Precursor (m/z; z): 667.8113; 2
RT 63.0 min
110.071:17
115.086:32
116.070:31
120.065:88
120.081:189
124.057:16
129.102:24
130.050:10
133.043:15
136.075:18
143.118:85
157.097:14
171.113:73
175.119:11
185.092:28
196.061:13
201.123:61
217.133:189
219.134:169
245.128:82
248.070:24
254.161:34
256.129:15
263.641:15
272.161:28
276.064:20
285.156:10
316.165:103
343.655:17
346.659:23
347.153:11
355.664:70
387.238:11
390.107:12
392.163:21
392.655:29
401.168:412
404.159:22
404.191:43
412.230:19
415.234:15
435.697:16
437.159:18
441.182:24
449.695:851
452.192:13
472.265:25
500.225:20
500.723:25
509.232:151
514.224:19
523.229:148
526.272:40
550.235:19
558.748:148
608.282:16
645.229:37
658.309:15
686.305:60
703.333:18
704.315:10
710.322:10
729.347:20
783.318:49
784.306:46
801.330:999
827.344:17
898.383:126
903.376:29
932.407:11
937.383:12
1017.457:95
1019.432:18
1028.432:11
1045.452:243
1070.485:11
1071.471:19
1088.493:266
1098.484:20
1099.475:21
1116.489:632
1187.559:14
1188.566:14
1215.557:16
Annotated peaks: {"120.065": "y1", "219.134": "y2", "254.161": "b2", "412.230": "b4", "526.272": "b5", "686.305": "b6", "343.655": "b6++", "801.330": "b7", "401.168": "b7++", "898.383": "b8", "449.695": "b8++", "1045.452": "b9", "523.229": "b9++", "1116.489": "b10", "558.748": "b10++", "1215.557": "b11", "608.282": "b11++", "201.123": "y2-H2O", "272.161": "y3-H2O", "783.318": "b7-H2O", "784.306": "b7-NH3", "392.163": "b7-H2O++", "392.655": "b7-NH3++", "441.182": "b8-NH3++", "1028.432": "b9-NH3", "514.224": "b9-H2O++", "1098.484": "b10-H2O", "550.235": "b10-NH3++", "658.309": "a6", "1017.457": "a9", "1088.493": "a10", "1187.559": "a11", "143.118": "int. AV-CO", "157.097": "int. PS-CO", "171.113": "int. AV", "185.092": "int. PS", "217.133": "int. PF-CO", "245.128": "int. PF", "248.070": "int. C(+57.02)D-CO", "256.129": "int. PSA", "276.064": "int. C(+57.02)D", "316.165": "int. PFA", "390.107": "int. NC(+57.02)D", "415.234": "int. PFAV", "645.229": "int. PSANC(+57.02)D", "120.081": "imm(F)", "133.043": "imm(C(cam))", "1188.566": "a11 M+1"}
Potential peptides:
1) RPSANC(+57.02)DPFAVT - very high
Elemental formula: C56H87N17O19S
Theoretical neutral mass: 1333.6085 Da
Precursor mass error: -0.3 ppm
Bond coverage: 9 of 11
Measured neutral mass: 1333.608 Da
Order not shown by the fragments: R1-P2, S3-A4

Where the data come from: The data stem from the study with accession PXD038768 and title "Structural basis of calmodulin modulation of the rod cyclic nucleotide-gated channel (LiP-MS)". The biological material was derived from Bos taurus. Recorded for this sample: material: rod outer segment membranes. Protease: trypsin. Tandem mass spectra were obtained on Orbitrap Exploris 480 by means of HCD fragmentation.